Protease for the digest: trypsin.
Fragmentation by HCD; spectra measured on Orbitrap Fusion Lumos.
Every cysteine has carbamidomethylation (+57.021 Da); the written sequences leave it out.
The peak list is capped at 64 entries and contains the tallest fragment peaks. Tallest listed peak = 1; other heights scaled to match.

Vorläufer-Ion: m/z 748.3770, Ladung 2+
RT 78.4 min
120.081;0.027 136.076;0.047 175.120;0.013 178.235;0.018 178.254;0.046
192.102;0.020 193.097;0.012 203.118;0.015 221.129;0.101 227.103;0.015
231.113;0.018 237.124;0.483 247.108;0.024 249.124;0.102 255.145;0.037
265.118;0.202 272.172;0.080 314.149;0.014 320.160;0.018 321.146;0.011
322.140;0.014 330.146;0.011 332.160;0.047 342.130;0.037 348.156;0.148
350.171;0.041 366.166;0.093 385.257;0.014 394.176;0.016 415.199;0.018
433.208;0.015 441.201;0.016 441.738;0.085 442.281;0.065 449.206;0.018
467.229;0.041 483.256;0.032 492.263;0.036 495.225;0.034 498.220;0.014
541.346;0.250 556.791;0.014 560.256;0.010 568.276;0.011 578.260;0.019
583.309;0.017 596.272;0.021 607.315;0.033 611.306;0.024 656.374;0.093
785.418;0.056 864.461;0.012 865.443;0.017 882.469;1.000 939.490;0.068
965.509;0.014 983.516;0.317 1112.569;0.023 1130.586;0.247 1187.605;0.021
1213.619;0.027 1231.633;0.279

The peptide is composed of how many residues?
Its length is 13 residues.

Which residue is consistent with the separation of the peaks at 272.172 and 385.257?
Difference 113.085, in line with leucine or isoleucine (L/I) (residue mass 113.084).

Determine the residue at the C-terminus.
Residue: arginine (R).

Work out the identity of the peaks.
175.120,y1
272.172,y2
385.257,y3
442.281,y4
541.346,y5
656.374,y6
785.418,y7
882.469,y8
441.738,y8 2+
983.516,y9
492.263,y9 2+
1130.586,y10
1231.633,y11
265.118,b2
366.166,b3
255.145,y2-NH3
864.461,y8-H2O
865.443,y8-NH3
965.509,y9-H2O
483.256,y9-H2O 2+
1112.569,y10-H2O
556.791,y10-H2O 2+
1213.619,y11-H2O
607.315,y11-H2O 2+
247.108,b2-H2O
348.156,b3-H2O
495.225,b4-H2O
596.272,b5-H2O
237.124,a2
221.129,internal TF-CO
227.103,internal PE
231.113,internal TF-H2O
249.124,internal TF
332.160,internal TFT-H2O
342.130,internal PED
350.171,internal TFT
441.201,internal PEDV
498.220,internal PEDVG
611.306,internal PEDVGL
120.081,imm(F)
136.076,imm(Y)

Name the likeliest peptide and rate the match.
TYTFTPEDVGLPR (confidence 99%)

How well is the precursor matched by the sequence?
That is an error of +2.7 ppm, since the calculated m/z is 748.3750.